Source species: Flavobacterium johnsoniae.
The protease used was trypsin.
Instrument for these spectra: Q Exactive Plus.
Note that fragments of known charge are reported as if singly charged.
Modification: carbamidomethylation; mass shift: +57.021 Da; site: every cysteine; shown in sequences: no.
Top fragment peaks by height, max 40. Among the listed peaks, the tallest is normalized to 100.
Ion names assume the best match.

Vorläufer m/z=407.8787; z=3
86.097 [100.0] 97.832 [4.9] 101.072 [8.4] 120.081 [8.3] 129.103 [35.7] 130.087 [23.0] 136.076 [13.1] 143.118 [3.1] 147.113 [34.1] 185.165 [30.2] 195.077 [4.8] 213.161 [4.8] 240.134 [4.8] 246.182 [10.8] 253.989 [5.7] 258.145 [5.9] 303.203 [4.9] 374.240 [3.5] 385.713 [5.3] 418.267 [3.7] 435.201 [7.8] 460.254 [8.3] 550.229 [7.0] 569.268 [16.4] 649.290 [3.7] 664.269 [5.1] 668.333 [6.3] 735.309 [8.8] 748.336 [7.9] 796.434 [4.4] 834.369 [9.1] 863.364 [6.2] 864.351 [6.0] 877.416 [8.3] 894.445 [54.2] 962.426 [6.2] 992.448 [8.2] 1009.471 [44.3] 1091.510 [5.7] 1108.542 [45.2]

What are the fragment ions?
86.097	L/I immonium
101.072	Q immonium
129.103	y1-H2O
130.087	y1-NH3
136.076	Y immonium
147.113	y1
185.165	a2
213.161	b2
258.145	y2-NH3
435.201	internal DYR
460.254	y4
550.229	internal DYRD
877.416	y7-NH3
894.445	y7
992.448	y8-NH3
1009.471	y8
1091.510	y9-NH3
1108.542	y9

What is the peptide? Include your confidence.
IVDYRDNAQK 99%

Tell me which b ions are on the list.
b2.

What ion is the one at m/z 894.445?
m/z 894.445 = y7; the last 7 residues (YRDNAQK), charge 1+.

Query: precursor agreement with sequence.
Theoretical m/z = 407.8789, thus error = -0.6 ppm.

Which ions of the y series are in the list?
y1, y4, y7, y8 and y9.